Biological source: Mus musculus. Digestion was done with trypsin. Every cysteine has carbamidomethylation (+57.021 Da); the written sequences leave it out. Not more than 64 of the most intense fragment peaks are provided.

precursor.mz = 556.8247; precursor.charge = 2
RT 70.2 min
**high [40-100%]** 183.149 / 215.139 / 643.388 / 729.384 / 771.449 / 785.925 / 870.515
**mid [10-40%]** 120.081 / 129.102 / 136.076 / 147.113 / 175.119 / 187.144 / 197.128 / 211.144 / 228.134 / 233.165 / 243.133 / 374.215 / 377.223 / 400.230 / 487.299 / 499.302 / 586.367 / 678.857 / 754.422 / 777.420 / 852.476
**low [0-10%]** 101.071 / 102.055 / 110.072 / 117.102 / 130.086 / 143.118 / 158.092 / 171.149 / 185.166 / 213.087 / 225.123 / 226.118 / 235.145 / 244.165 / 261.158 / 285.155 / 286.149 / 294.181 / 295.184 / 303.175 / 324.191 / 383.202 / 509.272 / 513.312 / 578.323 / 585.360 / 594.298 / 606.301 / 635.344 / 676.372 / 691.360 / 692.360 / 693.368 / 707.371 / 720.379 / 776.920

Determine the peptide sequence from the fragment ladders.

At charge 2+, a precursor m/z of 556.8247 gives a neutral mass of 1111.635 Da.

y series, read from the C-terminus, starting from water plus a proton (19.018):
y1 175.119: +156.101 = R
y2 303.175: +128.056 = Q
y3 374.215: +71.040 = A
y4 487.299: +113.084 = L/I
y5 586.367: +99.068 = V
y6 643.388: +57.021 = G
y7 771.449: +128.061 = Q
y8 870.515: +99.066 = V
Spacing between the final y ion and MH+: 242.13 = tentatively E + L/I, or K + N, order unknown

Putting the steps together: [gap 242.13]VQGVLAQR. This is not a full sequence. Mass does not tell L from I, so L stands for either.

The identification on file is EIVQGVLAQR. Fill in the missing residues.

EI weighs 242.127, for the gap of 242.13.
The peptide's calculated mass is 1111.635 Da.

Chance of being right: 0.99
Interpreted peaks:
Q immonium: 101.07
a1+: 102.06
y1-NH3+: 158.09
y1+: 175.12
a2+: 215.14
b2-H2O+: 225.12
b2+: 243.13
int VQG: 285.16
y2-NH3+: 286.15
y2+: 303.18
b3-H2O+: 324.19
y3+: 374.22
y4+: 487.30
b5-H2O+: 509.27
y5+: 586.37
y6+: 643.39
y7-NH3+: 754.42
y7+: 771.45
y8+: 870.52